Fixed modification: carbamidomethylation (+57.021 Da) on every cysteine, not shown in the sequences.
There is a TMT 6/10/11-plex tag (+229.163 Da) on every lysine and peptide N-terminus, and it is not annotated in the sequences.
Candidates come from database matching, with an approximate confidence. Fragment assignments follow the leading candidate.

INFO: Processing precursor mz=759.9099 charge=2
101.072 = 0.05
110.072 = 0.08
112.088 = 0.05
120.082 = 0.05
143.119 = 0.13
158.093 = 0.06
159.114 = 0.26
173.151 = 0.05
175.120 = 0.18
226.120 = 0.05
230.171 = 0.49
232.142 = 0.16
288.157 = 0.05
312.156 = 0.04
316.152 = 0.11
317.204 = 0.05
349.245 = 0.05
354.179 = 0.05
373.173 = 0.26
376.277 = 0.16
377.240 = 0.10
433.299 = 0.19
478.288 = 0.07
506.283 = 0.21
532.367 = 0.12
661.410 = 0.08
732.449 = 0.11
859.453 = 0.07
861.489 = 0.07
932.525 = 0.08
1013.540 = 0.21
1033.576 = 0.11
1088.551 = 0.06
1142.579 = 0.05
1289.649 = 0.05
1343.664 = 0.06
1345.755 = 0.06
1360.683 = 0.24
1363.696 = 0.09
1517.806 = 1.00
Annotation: 175.120 [y1 +R]; 232.142 [y2 +G]; 1013.540 [y9]; 1142.579 [y10 +E]; 377.240 [b1 +F]; 506.283 [b2 +E]; 859.453 [b5 +PQQ]; 158.093 [y1-NH3]; 349.245 [a1]; 478.288 [a2]; 354.179 [int PQQ]; 101.072 [immonium Q]; 112.088 [immonium R-NH3]; 120.082 [immonium F]; 230.171 [whole tag]
Possible peptides:
#1 FEPQQVTVEGR, probability 99%
Modifications: only the fixed ones; Monoisotopic mass: 1517.8041 Da; Mass error: +0.8 ppm; Explained intensity: 34%; Bond coverage: 5 of 10; Protein: Cell division coordinator CpoB (cpoB, Q0K7W7); Location: 113-123; Observed mass: 1517.805 Da

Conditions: The biological material was derived from Cupriavidus necator H16. Experimental condition: strain: H16; material: cells. Peptides were produced with trypsin as the protease. Mass spectrometer: Q Exactive. Multiply charged fragments may be listed at their singly charged m/z, since the data were charge-deconvoluted.